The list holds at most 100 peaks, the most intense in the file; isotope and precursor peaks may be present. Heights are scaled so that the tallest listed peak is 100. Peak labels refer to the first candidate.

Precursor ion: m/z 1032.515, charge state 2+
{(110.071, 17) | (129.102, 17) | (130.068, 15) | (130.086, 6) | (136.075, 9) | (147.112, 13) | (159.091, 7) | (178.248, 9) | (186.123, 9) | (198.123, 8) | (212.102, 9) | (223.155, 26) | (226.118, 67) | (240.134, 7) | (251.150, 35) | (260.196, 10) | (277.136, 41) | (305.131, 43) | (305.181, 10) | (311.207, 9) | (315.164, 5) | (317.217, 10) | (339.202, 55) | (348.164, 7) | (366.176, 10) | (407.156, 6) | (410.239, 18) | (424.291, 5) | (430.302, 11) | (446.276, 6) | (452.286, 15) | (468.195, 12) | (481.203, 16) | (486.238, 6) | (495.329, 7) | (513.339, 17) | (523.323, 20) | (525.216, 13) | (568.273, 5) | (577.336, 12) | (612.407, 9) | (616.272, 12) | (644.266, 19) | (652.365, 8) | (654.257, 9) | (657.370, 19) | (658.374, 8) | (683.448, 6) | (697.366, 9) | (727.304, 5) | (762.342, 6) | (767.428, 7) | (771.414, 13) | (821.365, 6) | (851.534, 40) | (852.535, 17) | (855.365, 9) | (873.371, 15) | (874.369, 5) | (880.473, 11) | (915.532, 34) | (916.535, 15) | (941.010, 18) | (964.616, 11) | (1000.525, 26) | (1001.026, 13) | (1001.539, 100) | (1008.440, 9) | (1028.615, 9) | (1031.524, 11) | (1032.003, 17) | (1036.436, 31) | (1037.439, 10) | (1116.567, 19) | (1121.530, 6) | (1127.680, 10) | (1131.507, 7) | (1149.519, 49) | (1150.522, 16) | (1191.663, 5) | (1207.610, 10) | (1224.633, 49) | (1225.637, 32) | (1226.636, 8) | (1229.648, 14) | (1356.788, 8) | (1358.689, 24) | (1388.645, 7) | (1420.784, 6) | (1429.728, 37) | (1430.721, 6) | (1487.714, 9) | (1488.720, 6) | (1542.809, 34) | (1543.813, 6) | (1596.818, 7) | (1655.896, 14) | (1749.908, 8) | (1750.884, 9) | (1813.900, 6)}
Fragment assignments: y1 at 147.11, y2 at 260.20, y3 at 317.22, y4 at 430.30, y5 at 577.34, y9 at 915.53, y10 at 1028.62, y13 at 1420.78, y16 at 1813.90, b2 at 251.15, b3 at 366.18, b4 at 481.20, b5 at 644.27, b7 at 873.37, b8 at 1036.44, b9 at 1149.52, b12 at 1388.65, b13 at 1487.71, y1-H2O at 129.10, y1-NH3 at 130.09, y5-CH4SO at 513.34, y6-CH4SO at 612.41, y7-CH4SO at 683.45, y9-CH4SO at 851.53, y10-CH4SO at 964.62, y11-CH4SO at 1127.68, y13-CH4SO at 1356.79, y16-CH4SO at 1749.91, b3-H2O at 348.16, b6-H2O at 727.30, b7-H2O at 855.37, b9-H2O at 1131.51, a2 at 223.16, a5 at 616.27, a8 at 1008.44, a9 at 1121.53, p-CH4SO++ at 1000.53, internal-PAA at 240.13, internal-PAAV at 339.20, internal-PAAVM[Oxidation] at 486.24, immonium H at 110.07, immonium Y at 136.08, y9-CH4SO M+1 at 852.54, b7 M+1 at 874.37, y9 M+1 at 916.54, p-CH4SO++ M+1 at 1001.03, b8 M+1 at 1037.44, b9 M+1 at 1150.52, b13 M+1 at 1488.72
Candidate: HLDDYTQYLPAAVM[Oxidation]LGLK
ID confidence: 90%
Alternative assignments: none close
Modifications: oxidation on M14
Share of listed intensity explained: 46%
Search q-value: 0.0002
Neutral mass: 2063.015 Da
Order taken from the database: H1-L2, T6-Q7, P10-A12

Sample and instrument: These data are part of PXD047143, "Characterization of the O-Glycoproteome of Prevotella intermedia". Species of origin: Prevotella intermedia ATCC 25611 = DSM 20706. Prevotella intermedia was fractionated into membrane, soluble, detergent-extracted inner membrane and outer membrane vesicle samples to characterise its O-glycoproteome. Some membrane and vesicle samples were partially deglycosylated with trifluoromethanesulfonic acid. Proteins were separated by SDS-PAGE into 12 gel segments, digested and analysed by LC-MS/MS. Recorded for this sample: strain: ATCC 25611. enzyme=trypsin. The spectra were recorded on Orbitrap Fusion Lumos.